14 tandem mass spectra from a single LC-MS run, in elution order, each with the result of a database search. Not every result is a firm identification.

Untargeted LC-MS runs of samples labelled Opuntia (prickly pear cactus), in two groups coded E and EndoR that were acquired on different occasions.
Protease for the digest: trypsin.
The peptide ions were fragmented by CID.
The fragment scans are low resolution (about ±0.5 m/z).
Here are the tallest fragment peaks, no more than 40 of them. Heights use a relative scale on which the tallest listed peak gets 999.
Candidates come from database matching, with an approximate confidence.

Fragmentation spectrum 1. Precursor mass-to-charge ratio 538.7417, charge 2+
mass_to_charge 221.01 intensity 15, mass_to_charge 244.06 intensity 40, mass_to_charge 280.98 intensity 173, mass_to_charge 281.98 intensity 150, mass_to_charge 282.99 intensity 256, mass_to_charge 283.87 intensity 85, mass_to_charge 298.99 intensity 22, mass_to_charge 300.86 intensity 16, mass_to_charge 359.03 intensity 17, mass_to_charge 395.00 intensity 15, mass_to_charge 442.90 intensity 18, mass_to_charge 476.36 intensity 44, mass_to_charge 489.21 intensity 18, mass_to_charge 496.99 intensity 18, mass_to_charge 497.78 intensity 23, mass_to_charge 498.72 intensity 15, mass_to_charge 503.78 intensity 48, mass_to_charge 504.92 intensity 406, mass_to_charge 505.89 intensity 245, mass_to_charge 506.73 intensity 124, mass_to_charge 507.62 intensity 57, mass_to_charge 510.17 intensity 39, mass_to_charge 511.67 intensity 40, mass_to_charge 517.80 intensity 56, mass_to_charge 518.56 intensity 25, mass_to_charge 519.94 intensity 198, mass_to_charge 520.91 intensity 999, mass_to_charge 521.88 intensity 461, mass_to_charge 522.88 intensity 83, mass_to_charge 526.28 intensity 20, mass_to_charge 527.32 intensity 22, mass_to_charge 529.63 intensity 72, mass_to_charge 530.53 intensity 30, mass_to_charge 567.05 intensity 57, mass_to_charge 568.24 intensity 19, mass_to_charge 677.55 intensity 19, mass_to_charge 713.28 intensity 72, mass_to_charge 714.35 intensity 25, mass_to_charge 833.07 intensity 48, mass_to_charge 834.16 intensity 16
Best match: no peptide assigned
Observed mass: 1075.469 Da

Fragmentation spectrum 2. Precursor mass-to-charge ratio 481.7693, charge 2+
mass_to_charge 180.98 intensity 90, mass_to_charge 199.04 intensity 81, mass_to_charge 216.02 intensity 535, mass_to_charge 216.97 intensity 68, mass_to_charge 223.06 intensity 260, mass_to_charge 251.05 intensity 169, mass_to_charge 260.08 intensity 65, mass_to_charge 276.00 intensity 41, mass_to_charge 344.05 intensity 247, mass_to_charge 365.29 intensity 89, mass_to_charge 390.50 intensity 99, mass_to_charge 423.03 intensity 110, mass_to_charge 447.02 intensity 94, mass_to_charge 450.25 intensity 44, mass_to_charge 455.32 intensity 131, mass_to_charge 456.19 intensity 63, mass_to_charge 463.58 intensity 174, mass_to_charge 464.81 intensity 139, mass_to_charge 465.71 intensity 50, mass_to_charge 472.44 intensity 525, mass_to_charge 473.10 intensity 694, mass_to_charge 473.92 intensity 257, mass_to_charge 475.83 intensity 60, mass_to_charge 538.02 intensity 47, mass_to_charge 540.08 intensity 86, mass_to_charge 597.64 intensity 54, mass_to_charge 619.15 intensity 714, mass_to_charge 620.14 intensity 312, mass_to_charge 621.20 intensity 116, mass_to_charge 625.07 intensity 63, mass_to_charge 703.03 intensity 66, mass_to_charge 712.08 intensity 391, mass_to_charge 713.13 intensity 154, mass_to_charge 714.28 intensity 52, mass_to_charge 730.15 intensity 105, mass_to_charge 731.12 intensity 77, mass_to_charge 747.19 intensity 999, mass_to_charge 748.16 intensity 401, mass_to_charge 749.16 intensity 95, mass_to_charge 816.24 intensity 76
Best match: SQQPVYLK, probability 60%
Observed mass: 961.524 Da
Peaks accounted for:
199.04: b2-NH3
216.02: b2
260.08: y2
344.05: b3
423.03: y3
472.44: precursor-H2O^2
540.08: b5
619.15: y5
620.14: y5 isotope
703.03: b6
730.15: y6-NH3
747.19: y6
748.16: y6 isotope
816.24: b7

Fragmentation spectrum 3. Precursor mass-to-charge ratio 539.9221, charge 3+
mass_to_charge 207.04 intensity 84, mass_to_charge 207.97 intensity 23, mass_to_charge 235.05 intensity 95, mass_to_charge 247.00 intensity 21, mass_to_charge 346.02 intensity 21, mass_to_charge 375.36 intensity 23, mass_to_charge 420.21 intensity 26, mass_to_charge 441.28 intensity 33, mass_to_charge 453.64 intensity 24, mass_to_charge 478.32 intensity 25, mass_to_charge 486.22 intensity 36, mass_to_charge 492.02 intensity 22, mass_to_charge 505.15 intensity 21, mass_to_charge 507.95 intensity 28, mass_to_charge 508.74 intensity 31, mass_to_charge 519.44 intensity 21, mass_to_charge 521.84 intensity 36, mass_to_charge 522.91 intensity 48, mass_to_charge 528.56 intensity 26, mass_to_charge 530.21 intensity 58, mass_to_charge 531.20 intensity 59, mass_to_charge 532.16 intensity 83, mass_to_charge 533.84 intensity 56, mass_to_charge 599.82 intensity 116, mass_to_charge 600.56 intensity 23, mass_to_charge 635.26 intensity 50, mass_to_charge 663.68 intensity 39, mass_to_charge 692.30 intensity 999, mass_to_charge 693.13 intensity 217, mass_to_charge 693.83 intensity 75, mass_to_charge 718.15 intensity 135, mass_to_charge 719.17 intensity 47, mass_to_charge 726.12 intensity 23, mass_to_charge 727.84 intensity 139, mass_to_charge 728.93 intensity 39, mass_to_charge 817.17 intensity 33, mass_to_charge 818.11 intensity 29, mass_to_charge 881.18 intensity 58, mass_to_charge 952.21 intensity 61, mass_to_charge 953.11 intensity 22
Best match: YASPSKNSRYDDSK, probability 85%
Cleavages seen: 3 of 13 | Observed mass: 1616.744 Da
Peaks accounted for:
207.04: a2
235.05: b2
600.56: y10^2
635.26: b11^2
692.30: y12^2

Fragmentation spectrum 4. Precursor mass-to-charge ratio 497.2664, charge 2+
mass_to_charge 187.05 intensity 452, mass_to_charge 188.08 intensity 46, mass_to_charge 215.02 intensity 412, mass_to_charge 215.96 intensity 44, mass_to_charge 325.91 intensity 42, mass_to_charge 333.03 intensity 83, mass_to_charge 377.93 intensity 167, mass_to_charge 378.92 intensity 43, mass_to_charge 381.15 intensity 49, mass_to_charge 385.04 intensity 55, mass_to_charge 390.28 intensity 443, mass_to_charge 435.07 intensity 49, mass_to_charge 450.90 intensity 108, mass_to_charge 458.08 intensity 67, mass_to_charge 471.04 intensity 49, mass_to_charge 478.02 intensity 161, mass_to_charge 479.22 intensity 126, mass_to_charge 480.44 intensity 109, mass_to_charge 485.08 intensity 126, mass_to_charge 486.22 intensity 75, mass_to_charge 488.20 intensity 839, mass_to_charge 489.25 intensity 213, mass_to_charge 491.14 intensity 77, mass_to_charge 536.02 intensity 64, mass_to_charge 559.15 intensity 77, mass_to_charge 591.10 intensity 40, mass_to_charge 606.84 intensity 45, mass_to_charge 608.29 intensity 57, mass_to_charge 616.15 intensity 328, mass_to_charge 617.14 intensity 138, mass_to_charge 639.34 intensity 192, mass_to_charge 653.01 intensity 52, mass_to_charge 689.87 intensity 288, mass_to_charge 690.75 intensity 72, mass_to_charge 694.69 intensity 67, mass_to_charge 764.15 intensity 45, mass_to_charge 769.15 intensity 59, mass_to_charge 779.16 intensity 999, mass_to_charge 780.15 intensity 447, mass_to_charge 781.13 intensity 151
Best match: DVYGTPITK, probability 55%
Observed mass: 992.518 Da
Peaks accounted for:
187.05: a2
215.02: b2
377.93: b3
378.92: b3 isotope
390.28: y7^2
435.07: b4
458.08: y4
488.20: precursor-H2O^2
536.02: b5
559.15: y5
616.15: y6
617.14: y6 isotope
779.16: y7
780.15: y7 isotope

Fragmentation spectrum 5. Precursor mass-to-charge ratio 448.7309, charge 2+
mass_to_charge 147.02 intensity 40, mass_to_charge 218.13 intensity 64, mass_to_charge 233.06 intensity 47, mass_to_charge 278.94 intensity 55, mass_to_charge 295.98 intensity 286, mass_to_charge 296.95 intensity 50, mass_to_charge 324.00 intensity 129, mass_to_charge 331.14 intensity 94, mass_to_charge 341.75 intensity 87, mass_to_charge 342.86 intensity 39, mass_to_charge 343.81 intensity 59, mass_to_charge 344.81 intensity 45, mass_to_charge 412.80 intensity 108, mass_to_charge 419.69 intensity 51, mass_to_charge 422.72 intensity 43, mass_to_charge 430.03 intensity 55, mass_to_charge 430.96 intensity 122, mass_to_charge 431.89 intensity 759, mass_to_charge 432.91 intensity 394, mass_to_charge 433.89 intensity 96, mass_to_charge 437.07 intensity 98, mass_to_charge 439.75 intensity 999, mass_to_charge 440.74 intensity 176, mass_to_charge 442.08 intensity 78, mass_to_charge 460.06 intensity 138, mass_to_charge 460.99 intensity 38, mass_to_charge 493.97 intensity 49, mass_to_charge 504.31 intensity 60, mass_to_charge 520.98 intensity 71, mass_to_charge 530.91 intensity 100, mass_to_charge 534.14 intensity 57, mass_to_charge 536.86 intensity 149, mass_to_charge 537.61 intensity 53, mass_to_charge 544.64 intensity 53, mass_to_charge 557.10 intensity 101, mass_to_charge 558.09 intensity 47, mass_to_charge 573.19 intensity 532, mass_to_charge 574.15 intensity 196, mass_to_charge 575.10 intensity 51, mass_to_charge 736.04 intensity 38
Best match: C(cam)YLELAK, probability 45% or C(cam)YIELAK, probability 45%
Leucine and isoleucine cannot be told apart here.
Observed mass: 895.447 Da
Peaks accounted for for the first candidate:
147.02: y1
218.13: y2
295.98: a2
324.00: b2
331.14: y3
437.07: b3
439.75: precursor-H2O^2
442.08: y4-H2O
460.06: y4
460.99: y4 isotope
573.19: y5
574.15: y5 isotope

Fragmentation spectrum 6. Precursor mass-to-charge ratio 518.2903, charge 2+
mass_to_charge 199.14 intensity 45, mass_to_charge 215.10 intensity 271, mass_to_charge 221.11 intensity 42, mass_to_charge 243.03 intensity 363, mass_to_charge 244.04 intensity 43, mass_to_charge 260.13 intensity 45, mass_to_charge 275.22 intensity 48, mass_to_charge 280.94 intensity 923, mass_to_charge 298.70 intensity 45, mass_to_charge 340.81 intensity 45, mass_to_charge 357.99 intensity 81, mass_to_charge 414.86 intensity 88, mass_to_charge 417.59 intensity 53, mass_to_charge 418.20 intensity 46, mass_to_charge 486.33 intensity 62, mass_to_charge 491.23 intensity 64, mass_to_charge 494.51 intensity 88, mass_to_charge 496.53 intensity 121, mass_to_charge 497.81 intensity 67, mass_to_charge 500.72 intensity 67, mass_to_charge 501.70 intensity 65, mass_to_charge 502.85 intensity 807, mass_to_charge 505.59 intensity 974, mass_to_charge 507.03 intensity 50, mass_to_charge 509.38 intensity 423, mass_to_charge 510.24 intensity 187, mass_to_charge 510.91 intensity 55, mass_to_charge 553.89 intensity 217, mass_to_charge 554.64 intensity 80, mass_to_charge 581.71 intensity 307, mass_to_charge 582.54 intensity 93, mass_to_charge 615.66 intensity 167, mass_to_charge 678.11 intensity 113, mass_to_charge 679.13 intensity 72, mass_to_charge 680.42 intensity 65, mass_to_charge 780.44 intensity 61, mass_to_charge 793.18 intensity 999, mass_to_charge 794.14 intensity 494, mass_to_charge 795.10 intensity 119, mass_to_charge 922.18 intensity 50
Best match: LEDGTLFLK, probability 45%
Observed mass: 1034.566 Da
Peaks accounted for:
215.10: a2
243.03: b2
260.13: y2
357.99: b3
414.86: b4
509.38: precursor-H2O^2
678.11: y6
793.18: y7
794.14: y7 isotope
922.18: y8

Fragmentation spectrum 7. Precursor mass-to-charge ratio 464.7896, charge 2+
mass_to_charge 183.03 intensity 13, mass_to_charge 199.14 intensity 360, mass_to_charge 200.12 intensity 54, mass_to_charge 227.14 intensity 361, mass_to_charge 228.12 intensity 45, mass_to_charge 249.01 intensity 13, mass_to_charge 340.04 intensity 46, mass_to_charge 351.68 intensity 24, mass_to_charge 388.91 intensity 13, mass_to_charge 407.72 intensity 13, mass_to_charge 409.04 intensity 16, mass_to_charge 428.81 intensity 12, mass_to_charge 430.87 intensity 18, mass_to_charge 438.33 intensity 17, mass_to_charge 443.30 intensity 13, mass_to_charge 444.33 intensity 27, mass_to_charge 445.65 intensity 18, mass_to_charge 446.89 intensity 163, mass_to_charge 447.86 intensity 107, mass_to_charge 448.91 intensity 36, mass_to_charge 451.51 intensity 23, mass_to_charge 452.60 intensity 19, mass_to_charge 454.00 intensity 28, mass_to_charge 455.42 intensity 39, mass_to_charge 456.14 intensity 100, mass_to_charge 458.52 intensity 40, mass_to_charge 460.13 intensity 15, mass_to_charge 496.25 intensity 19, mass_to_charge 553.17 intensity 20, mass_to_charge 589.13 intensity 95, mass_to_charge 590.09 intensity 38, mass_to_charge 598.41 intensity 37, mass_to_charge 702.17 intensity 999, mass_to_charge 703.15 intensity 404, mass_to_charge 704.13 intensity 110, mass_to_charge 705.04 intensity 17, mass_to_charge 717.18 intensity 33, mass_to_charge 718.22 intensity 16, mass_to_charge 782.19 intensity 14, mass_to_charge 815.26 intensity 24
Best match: LILEALEK, probability 85%
Cleavages seen: 3 of 7 | Observed mass: 927.565 Da
Peaks accounted for:
199.14: a2
227.14: b2
340.04: b3
351.68: y6^2
589.13: y5
590.09: y5 isotope
702.17: y6
703.15: y6 isotope
815.26: y7

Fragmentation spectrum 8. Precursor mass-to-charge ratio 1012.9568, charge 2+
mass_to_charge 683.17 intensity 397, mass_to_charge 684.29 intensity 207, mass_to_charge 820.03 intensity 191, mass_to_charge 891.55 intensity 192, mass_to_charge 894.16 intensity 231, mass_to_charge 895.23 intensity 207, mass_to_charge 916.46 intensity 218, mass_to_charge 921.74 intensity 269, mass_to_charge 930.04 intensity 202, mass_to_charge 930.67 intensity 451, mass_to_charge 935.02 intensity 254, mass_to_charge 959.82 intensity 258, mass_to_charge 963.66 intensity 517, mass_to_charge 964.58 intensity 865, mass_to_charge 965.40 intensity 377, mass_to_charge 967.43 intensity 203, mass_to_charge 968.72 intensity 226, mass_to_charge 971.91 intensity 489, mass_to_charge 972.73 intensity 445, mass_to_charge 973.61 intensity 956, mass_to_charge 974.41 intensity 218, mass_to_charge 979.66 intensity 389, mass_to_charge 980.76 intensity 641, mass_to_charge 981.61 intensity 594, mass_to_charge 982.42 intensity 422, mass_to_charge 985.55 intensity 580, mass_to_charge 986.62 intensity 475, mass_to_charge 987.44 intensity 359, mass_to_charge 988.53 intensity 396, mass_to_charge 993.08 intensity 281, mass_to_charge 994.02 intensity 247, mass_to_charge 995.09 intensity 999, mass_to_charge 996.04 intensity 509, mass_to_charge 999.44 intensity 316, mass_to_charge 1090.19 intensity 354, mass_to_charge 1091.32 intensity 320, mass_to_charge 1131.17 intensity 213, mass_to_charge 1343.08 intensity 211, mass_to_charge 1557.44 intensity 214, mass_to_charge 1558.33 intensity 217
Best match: unidentified
Observed mass: 2023.899 Da

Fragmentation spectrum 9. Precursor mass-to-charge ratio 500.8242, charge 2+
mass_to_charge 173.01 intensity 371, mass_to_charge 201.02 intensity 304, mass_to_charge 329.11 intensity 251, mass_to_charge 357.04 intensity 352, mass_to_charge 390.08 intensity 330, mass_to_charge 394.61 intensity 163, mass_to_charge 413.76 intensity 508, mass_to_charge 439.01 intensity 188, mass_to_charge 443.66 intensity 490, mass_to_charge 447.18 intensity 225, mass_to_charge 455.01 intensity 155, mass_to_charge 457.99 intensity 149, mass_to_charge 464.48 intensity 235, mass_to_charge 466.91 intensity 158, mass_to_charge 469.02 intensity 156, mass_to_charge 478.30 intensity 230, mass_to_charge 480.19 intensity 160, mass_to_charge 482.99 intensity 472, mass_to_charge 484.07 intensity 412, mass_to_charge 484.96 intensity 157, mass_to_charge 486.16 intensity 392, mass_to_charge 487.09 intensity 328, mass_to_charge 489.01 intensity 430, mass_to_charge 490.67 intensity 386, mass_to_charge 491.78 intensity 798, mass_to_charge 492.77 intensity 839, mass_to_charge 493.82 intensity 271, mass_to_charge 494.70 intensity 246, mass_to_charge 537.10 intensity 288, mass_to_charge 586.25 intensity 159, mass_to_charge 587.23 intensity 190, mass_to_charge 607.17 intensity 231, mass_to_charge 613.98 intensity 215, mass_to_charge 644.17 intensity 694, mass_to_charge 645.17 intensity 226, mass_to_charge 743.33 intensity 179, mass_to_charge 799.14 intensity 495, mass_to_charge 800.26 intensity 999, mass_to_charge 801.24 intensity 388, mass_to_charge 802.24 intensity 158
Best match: SLGVGLTLIK, probability 30%
Observed mass: 999.634 Da
Peaks accounted for:
173.01: a2
201.02: b2
329.11: a4
357.04: b4
491.78: precursor-H2O^2
587.23: y5
644.17: y6
645.17: y6 isotope
743.33: y7
800.26: y8
801.24: y8 isotope

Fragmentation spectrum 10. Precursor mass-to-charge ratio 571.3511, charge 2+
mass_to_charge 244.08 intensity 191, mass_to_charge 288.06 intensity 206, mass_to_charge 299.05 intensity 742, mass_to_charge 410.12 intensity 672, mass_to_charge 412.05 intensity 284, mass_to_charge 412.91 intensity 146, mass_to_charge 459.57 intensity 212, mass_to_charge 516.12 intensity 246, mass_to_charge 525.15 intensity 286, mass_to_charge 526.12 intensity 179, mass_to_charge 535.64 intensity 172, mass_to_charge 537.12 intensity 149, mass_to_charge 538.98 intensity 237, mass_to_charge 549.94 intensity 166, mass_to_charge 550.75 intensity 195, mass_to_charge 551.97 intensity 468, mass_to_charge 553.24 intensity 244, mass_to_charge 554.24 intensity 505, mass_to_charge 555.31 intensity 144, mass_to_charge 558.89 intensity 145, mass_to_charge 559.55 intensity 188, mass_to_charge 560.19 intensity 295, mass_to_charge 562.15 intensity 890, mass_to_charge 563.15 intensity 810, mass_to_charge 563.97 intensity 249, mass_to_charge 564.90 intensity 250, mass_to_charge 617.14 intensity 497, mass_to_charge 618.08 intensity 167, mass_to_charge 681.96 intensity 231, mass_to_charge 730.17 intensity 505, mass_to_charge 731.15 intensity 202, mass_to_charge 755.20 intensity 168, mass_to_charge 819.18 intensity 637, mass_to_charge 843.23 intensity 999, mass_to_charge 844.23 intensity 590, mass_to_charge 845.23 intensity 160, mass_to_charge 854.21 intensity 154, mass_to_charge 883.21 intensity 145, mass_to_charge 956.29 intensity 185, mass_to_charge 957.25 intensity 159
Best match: ALINLIESLR, probability 70%
Observed mass: 1140.688 Da
Peaks accounted for:
288.06: y2
412.05: b4
525.15: b5
535.64: y9^2
562.15: precursor-H2O^2
617.14: y5
618.08: y5 isotope
730.17: y6
731.15: y6 isotope
854.21: b8

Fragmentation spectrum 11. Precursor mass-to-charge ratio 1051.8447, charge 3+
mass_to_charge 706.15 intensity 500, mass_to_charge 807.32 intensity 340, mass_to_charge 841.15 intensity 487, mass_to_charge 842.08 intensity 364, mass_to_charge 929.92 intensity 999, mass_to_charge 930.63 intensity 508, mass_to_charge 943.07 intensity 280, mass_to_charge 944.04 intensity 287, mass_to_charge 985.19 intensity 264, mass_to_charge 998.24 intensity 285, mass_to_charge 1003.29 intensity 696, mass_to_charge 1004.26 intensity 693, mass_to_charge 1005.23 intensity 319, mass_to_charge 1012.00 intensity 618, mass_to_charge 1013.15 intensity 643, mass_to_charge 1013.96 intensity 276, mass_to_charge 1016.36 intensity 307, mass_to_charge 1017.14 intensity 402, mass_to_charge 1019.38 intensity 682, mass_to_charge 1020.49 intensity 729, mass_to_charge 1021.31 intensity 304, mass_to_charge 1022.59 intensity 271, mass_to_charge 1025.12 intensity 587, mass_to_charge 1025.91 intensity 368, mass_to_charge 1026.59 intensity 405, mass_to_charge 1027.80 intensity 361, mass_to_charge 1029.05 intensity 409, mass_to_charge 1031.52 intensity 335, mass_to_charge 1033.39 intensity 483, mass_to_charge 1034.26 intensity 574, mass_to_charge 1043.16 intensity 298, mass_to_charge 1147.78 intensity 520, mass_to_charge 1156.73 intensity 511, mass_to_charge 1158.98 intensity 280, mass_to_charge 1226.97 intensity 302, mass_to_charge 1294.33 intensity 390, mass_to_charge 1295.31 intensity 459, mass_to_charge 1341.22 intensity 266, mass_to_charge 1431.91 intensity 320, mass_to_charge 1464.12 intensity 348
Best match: no peptide assigned
Observed mass: 3152.512 Da

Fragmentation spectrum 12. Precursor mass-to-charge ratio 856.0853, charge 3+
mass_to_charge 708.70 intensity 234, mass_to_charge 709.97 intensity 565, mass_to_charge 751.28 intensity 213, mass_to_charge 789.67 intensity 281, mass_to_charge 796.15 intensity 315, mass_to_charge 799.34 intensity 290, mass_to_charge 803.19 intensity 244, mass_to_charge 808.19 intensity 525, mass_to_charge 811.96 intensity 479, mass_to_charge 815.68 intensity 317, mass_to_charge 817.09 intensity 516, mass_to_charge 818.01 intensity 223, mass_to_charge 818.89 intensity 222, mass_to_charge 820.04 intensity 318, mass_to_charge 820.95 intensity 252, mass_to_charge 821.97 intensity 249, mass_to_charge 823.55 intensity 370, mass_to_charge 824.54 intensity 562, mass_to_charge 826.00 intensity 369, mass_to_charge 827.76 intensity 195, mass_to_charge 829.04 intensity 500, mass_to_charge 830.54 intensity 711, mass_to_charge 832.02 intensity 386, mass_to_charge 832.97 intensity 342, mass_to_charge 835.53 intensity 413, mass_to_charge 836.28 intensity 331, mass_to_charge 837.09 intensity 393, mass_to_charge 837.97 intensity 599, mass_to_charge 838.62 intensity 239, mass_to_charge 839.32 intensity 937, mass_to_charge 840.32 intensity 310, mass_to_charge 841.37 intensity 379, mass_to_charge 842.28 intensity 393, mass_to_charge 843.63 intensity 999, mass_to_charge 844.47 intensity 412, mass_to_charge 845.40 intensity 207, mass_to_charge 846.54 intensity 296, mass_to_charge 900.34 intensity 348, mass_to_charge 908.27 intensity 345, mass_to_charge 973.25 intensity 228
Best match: unidentified
Observed mass: 2565.234 Da

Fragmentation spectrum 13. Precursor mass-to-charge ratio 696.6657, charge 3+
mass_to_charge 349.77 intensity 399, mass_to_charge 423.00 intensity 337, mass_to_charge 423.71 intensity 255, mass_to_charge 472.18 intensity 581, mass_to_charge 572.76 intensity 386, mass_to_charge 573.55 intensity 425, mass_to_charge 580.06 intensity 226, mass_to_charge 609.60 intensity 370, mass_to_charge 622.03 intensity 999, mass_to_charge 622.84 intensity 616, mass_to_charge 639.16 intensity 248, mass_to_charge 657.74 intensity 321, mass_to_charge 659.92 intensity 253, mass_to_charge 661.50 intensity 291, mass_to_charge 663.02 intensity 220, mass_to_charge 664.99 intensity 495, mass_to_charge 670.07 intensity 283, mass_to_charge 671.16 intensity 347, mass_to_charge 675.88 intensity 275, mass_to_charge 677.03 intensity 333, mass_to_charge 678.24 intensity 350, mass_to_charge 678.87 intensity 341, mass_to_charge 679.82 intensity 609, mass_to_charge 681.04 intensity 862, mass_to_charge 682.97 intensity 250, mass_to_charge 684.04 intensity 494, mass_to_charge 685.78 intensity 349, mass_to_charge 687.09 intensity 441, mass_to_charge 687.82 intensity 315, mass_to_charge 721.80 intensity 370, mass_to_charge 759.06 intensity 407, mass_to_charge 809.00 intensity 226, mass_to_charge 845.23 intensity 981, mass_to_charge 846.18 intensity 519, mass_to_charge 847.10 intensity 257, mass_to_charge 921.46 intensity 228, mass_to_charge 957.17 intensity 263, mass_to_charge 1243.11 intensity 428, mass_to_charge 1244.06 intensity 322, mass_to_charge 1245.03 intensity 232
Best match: unidentified
Observed mass: 2086.975 Da

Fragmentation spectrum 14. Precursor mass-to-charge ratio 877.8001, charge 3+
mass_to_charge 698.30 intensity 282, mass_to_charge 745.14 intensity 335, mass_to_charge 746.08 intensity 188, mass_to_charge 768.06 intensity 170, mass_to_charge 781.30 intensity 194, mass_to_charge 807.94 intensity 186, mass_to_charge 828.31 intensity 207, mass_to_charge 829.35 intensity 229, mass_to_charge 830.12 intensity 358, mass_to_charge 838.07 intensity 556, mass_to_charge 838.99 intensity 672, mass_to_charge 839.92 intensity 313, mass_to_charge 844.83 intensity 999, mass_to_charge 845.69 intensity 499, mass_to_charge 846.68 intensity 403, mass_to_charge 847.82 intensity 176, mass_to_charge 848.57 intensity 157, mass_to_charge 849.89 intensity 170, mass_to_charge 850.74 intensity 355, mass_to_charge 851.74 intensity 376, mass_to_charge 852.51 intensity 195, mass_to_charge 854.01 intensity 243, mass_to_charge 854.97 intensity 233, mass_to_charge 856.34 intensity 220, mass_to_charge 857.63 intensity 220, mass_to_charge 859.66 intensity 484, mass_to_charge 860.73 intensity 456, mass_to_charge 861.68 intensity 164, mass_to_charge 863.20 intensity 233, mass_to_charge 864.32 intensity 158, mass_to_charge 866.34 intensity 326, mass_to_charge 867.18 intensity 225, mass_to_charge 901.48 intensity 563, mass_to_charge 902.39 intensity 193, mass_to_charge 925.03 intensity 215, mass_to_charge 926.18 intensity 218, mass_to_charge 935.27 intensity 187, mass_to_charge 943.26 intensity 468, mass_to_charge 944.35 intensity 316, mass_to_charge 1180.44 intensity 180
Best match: unassigned
Observed mass: 2630.378 Da